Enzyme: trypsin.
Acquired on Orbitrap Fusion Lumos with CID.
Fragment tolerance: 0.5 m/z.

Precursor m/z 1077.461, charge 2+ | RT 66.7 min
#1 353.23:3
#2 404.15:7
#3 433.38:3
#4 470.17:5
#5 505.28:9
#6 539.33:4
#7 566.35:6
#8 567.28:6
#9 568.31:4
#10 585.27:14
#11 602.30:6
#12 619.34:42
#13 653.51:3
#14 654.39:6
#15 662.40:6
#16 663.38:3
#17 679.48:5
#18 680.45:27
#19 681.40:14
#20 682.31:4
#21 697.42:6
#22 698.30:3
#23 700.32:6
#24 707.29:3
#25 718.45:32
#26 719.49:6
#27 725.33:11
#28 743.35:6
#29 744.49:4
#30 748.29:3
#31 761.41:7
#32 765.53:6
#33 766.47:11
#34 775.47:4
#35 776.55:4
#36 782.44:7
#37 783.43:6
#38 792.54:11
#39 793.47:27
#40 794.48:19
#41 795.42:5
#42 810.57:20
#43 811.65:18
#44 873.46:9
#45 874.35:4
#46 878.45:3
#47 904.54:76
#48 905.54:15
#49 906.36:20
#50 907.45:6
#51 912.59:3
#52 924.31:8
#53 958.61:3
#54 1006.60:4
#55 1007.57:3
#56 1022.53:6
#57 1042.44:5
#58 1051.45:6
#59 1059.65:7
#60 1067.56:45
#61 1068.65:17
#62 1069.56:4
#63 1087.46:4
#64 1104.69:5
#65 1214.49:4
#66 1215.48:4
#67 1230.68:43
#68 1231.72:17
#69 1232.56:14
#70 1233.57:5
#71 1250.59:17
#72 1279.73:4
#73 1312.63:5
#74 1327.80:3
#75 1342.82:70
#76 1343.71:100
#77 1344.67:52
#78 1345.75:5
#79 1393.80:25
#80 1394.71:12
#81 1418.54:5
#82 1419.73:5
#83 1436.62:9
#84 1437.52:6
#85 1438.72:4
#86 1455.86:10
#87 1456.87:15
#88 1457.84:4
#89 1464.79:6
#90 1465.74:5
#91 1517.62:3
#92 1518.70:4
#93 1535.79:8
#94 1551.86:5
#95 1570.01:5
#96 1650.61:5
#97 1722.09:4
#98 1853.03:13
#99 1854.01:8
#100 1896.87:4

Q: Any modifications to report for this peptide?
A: No reportable modification.

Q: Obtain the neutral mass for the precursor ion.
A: It is 2152.907 Da, since (m/z − 1.00728) × 2 gives that value.

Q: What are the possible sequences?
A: EQDDDSAYYYWVNTATGR (confidence 0.99)

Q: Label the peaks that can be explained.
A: 404.15: y4; 470.17: b4-H2O; 505.28: y5; 585.27: b5-H2O; 602.30: y6-NH3; 619.34: y6; 697.42: y11²⁺; 718.45: y7; 719.49: y7 isotope; 743.35: b7-H2O; 744.49: b7-H2O isotope; 761.41: b7; 904.54: y8; 905.54: y8 isotope; 906.36: b8-H2O; 924.31: b8; 1067.56: y9; 1087.46: b9; 1230.68: y10; 1231.72: y10 isotope; 1250.59: b10; 1393.80: y11; 1394.71: y11 isotope; 1418.54: b11-H2O; 1419.73: b11-H2O isotope; 1436.62: b11; 1437.52: b11 isotope; 1464.79: y12; 1465.74: y12 isotope; 1517.62: b12-H2O; 1518.70: b12-NH3; 1535.79: b12; 1551.86: y13; 1896.87: y16

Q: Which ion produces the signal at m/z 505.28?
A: m/z 505.28 represents y5, namely the last 5 residues (TATGR), charge 1+.

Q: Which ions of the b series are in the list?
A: b7, b8, b9, b10, b11 and b12.

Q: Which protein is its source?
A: SpaA-like prealbumin fold domain-containing protein (H641_05833, U1FAA3), residues 17 to 34 (other genes whose proteins hold it: 2).